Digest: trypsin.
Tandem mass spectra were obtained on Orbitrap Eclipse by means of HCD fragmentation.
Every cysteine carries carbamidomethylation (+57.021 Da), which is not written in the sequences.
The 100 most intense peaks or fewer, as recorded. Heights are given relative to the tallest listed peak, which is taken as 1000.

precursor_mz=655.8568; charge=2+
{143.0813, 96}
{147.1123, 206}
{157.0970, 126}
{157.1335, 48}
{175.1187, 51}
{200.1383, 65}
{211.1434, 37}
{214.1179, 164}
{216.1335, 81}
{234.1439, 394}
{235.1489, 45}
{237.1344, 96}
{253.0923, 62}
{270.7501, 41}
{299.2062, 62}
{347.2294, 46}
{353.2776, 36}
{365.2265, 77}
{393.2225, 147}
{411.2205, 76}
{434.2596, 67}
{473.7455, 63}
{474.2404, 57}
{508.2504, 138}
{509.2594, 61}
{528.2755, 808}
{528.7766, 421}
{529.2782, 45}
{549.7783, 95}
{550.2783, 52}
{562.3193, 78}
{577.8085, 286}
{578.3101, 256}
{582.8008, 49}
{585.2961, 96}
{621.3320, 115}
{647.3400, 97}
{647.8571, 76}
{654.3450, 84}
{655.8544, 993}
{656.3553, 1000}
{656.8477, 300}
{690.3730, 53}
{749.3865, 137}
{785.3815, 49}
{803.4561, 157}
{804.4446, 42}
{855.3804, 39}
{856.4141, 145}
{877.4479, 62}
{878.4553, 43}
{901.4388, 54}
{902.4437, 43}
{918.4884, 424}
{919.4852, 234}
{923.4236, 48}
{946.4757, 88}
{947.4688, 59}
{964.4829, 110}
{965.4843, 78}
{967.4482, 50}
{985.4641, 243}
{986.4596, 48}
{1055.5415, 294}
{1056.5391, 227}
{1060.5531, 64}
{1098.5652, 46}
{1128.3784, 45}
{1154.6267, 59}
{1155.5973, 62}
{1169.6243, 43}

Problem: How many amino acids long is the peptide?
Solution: Its length is 12 residues.

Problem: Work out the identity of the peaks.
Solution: 147.1123 [y1] | 157.0970 [b2] | 216.1335 [y2-H2O] | 234.1439 [y2] | 235.1489 [y2 isotope] | 237.1344 [VH internal] | 253.0923 [HD internal] | 347.2294 [y3] | 365.2265 [a4] | 393.2225 [b4] | 434.2596 [y4] | 473.7455 [b9-H2O++] | 508.2504 [b5] | 528.2755 [y9++] | 528.7766 [y9++ isotope] | 529.2782 [y9++ 2nd isotope] | 562.3193 [y5] | 577.8085 [y10++] | 578.3101 [y10++ isotope] | 582.8008 [b11++] | 621.3320 [b6] | 647.3400 [parent-NH3++] | 655.8544 [parent++] | 656.3553 [parent++ isotope] | 690.3730 [y6] | 749.3865 [b7] | 803.4561 [y7] | 877.4479 [b8] | 878.4553 [b8 isotope] | 918.4884 [y8] | 919.4852 [y8 isotope] | 946.4757 [b9-H2O] | 964.4829 [b9] | 965.4843 [b9 isotope] | 1055.5415 [y9] | 1056.5391 [y9 isotope] | 1154.6267 [y10]

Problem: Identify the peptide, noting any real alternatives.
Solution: GVVHDLQQSISK
Reliability: 99%
Probable co-eluting peptide: AAALEAMKDYTK (2+), giving 143.0813 [b2] | 214.1179 [b3] | 411.2205 [y3] | 654.3450 [y5] | 785.3815 [y6] | 856.4141 [y7] | 901.4388 [b9] | 985.4641 [y8]